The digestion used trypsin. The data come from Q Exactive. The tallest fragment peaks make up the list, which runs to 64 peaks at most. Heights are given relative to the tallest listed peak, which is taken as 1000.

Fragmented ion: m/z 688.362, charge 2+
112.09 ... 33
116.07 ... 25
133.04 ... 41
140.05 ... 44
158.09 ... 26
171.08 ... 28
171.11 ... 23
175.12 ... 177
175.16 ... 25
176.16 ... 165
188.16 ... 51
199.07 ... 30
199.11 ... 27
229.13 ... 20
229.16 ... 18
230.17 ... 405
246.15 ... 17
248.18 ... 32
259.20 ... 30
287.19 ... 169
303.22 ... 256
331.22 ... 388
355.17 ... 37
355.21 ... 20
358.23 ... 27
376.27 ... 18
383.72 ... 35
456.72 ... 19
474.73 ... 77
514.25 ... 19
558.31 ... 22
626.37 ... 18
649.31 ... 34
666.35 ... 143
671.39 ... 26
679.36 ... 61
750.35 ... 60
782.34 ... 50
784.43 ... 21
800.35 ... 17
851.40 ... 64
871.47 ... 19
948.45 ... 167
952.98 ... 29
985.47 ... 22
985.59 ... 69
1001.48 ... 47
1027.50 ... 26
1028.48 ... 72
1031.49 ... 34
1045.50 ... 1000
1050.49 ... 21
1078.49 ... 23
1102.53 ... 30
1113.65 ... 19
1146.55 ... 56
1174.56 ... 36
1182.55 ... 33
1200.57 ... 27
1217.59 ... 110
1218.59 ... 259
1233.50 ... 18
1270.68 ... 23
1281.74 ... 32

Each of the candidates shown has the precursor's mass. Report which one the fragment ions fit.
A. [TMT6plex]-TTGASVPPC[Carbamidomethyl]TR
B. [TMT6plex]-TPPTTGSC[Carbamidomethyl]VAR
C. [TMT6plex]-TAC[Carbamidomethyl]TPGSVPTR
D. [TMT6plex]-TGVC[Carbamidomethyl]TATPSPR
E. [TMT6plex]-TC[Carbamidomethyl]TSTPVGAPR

Select B ([TMT6plex]-TPPTTGSC[Carbamidomethyl]VAR).

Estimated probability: 99%
Fragment matches:
y10	1045.50
tag ion	230.17
b1	331.22
a1	303.22
y1	175.12
y9	948.45
y9++	474.73
y10-NH3	1028.48
y8	851.40
prec-H2O++	679.36
y7	750.35
imm. C(cam)	133.04
b8	1031.49
y6	649.31
imm. R-NH3	112.09
int(PT)	199.11
y1-NH3	158.09
y10-H2O	1027.50
int(VA)	171.11
b6	784.43
y2-NH3	229.13
y10-H2O++	514.25
b7	871.47
b4	626.37
y2	246.15